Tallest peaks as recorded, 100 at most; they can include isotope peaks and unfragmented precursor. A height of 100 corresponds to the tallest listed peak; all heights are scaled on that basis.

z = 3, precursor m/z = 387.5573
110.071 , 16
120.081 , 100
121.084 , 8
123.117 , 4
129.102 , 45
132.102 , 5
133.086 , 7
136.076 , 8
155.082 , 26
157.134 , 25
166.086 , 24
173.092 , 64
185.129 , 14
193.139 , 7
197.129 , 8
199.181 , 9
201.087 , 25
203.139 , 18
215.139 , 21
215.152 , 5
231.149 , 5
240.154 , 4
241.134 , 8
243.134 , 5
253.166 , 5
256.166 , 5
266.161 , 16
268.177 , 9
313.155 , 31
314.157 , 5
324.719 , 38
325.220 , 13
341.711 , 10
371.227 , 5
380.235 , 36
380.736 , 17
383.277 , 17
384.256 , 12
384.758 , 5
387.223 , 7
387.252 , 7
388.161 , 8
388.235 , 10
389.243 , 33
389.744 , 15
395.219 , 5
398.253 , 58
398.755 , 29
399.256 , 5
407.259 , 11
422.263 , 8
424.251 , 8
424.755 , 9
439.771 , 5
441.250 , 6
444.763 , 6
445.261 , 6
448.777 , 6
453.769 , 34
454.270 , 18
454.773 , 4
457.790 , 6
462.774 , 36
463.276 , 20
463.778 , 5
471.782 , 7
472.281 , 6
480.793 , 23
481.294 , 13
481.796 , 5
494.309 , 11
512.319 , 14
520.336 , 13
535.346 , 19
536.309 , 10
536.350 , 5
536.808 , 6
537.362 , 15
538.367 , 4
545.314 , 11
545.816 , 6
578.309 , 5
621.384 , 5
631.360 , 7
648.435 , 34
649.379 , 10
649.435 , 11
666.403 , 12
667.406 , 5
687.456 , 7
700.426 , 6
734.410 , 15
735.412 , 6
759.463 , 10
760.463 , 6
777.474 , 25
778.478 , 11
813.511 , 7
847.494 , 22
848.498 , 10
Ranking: {"AELLRHKFF": 0.99}
Modifications: none | Monoisotopic mass: 1159.6502 Da | Precursor mass error: -0.1 ppm | Intensity explained: 35% | Bonds covered: 8 of 8 | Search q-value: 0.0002 | Source protein: Serine/threonine-protein kinase OSR1 (OXSR1, O95747) | Protein positions: 283-291 | Taxon: Homo sapiens | Observed mass: 1159.650 Da | Order taken from the database: none
Peaks accounted for: 120.081 = F immonium; 173.092 = a2; 313.155 = y2; 201.087 = b2; 166.086 = y1; 480.793 = y7^2; 847.494 = y6; 535.346 = LRHK internal; 383.277 = LLR internal; 110.071 = H immonium; 734.410 = y5; 512.319 = ELLR internal; 481.294 = y7^2 iso1; 520.336 = LLRH internal; 545.314 = y8^2; 848.498 = y6 iso1; 536.309 = y8-H2O^2; 424.755 = b7^2; 424.251 = y6^2; 422.263 = RHK internal; 121.084 = F immonium iso1; 536.808 = y8-H2O^2 iso1; 545.816 = y8^2 iso1; 735.412 = y5 iso1; 441.250 = y3; 314.157 = y2 iso1; 578.309 = y4; 536.350 = LRHK internal iso1; 481.796 = y7^2 iso2

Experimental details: Sampled organism(s): Homo sapiens. Recorded for this sample: extract: HLA-I bound peptides (immunoprecipitation). The analysis was done without digesting the sample with a protease. Instrument: Orbitrap Fusion Lumos, HCD.